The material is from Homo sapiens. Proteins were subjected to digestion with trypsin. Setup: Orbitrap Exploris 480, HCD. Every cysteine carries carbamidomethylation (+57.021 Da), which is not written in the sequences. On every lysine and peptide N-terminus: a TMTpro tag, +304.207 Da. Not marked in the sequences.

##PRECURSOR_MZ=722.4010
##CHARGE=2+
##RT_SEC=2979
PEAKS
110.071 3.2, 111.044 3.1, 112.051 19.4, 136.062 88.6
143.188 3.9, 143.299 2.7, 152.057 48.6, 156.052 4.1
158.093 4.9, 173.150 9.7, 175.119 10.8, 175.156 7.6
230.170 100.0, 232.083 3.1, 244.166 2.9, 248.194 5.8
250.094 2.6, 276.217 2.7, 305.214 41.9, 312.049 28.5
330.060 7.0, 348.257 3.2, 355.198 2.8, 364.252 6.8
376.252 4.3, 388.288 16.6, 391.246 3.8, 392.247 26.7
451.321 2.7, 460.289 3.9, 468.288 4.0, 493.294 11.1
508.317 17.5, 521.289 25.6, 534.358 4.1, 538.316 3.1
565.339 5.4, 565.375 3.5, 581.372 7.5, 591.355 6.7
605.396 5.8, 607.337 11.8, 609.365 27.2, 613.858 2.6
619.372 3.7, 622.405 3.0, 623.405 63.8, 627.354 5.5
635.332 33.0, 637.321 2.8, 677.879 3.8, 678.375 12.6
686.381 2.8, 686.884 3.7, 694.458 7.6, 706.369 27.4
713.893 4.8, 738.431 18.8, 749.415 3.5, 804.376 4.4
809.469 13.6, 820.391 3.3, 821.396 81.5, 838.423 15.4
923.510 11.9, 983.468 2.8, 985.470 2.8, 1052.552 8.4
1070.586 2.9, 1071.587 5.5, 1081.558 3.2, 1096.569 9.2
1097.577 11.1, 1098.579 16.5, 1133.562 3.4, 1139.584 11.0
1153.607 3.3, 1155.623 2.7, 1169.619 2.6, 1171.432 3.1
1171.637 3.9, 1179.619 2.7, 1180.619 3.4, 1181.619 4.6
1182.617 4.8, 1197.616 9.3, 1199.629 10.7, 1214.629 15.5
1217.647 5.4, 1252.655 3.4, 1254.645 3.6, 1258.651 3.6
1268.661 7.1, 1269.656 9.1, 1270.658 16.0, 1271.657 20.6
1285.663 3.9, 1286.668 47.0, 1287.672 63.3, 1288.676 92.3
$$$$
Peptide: SENADKTA
ID confidence: high, 99%
Next best: n/a
Theoretical neutral mass: 1442.7862 Da; Error: +0.9 ppm; Cleavages seen: 7 of 7; Order taken from the database: none
Peak annotations: 623.405 -> y3, 738.431 -> y4, 809.469 -> y5, 923.510 -> y6, 1052.552 -> y7, 392.247 -> b1, 521.289 -> b2, 635.332 -> b3, 706.369 -> b4, 821.396 -> b5, 627.354 -> b6 2+, 677.879 -> b7 2+, 605.396 -> y3-H2O, 804.376 -> b5-NH3, 364.252 -> a1, 493.294 -> a2, 607.337 -> a3, 678.375 -> a4, 713.893 -> p-NH3 2+, 619.372 -> int ADK, 305.214 -> cleaved tag